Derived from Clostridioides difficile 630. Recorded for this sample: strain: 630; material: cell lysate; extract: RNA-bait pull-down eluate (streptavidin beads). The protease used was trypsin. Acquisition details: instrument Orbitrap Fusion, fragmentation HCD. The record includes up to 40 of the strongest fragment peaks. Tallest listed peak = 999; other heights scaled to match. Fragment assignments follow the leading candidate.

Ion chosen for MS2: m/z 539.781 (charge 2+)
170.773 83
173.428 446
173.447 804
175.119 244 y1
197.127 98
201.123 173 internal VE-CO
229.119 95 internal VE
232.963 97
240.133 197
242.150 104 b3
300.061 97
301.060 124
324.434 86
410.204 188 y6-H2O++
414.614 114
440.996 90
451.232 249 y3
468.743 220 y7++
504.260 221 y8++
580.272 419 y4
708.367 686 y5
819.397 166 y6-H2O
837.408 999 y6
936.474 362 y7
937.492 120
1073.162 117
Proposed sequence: AAVEKEFER
How sure: 99%
Matched intensity: 63%
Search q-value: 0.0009
Protein: tRNA uridine 5-carboxymethylaminomethyl modification enzyme MnmG (mnmG, Q181S8)
Protein positions: 472-480
Species: Clostridioides difficile
Residues whose order the peaks leave open: F7-E8